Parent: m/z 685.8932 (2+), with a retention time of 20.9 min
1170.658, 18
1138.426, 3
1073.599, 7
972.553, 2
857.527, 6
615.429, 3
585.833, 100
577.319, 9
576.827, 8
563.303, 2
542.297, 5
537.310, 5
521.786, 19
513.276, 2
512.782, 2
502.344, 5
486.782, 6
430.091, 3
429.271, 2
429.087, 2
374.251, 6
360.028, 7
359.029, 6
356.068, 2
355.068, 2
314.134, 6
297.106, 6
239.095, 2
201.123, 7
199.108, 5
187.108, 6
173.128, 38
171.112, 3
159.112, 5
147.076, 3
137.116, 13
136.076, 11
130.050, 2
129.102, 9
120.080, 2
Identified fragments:
| m/z | ion |
|---|---|
| 374.251 | y3 |
| 502.344 | y4 |
| 615.429 | y5 |
| 857.527 | y7 |
| 429.271 | y7++ |
| 972.553 | y8 |
| 486.782 | y8++ |
| 1073.599 | y9 |
| 537.310 | y9++ |
| 1170.658 | y10 |
| 585.833 | y10++ |
| 201.123 | b2 |
| 129.102 | y1-H2O |
| 576.827 | y10-H2O++ |
| 577.319 | y10-NH3++ |
| 173.128 | a2 |
| 171.112 | int. PT-CO |
| 199.108 | int. PT |
| 314.134 | int. PTD |
Candidate: SIPTDNQIKARK - 0.99
Chemical formula: C58H103N19O19
Precursor mass error: +3.0 ppm
Matched intensity: 70%
Backbone bonds with an ion: 7 of 11
Species: Homo sapiens
Neutral mass: 1369.772 Da
Order not fixed by the main ion series: S1-I2, N6-Q7, A10-K12

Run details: The sample was prepared from Homo sapiens. Recorded for this sample: strain: MCF-7; material: cell lysate; method: SILAC, Q Exactive; silac pair: MCF-7 vs MCF-7 control. Protein digestion was performed with trypsin. Fragmentation | HCD.